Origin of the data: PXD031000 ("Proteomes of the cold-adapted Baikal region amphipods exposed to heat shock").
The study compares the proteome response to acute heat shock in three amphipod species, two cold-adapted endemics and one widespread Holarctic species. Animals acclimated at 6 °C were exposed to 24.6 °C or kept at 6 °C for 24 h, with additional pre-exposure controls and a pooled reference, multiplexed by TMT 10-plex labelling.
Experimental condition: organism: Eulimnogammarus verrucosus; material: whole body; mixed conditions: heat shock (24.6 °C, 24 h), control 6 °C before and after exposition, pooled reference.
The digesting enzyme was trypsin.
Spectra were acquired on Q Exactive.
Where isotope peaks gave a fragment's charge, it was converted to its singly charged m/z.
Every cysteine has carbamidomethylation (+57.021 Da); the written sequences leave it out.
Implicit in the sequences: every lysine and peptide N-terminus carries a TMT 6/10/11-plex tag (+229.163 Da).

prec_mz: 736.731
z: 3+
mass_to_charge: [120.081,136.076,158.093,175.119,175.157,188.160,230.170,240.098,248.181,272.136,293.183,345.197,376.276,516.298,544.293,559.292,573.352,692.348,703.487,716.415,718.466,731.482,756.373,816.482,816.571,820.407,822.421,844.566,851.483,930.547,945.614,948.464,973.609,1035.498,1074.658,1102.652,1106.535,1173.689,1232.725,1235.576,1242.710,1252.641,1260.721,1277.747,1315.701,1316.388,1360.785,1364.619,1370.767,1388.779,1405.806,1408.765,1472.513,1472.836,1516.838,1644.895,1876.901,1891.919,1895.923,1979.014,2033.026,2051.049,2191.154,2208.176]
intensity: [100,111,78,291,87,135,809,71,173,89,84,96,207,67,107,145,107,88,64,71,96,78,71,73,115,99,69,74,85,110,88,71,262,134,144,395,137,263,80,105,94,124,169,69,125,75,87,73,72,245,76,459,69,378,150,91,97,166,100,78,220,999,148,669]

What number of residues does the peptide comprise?
A total of 15 residues.

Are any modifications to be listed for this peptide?
Negative.

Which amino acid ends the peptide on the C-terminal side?
That is arginine (R).

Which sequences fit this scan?
GSKLEEASQQQQFNR
P(correct): 99%
Not ruled out: -

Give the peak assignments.
- y(1) +R, 175.12
- y(5), 692.35
- y(6) +Q, 820.41
- y(7) +Q, 948.46
- y(8) +S, 1035.50
- y(9) +A, 1106.54
- y(10) +E, 1235.58
- y(11) +E, 1364.62
- b(3) +GSK, 731.48
- b(4) +L, 844.57
- b(5) +E, 973.61
- b(6) +E, 1102.65
- b(7) +A, 1173.69
- b(8) +S, 1260.72
- b(9) +Q, 1388.78
- b(10) +Q, 1516.84
- b(11) +Q, 1644.90
- y(1)-NH3, 158.09
- y(2)-NH3, 272.14
- b(8)-H2O, 1242.71
- b(9)-H2O, 1370.77
- a(3), 703.49
- a(4), 816.57
- a(5), 945.61
- a(6), 1074.66
- a(8), 1232.73
- a(9), 1360.79
- p, 2208.18
- imm(F), 120.08
- intact tag, 230.17

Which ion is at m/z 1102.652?
The annotation at m/z 1102.652 is b(6), which stands for the first 6 residues (GSKLEE), charge 1+.

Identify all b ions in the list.
b3, b4, b5, b6, b7, b8, b9, b10 and b11.

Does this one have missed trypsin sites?
The sequence shows 1: after K3.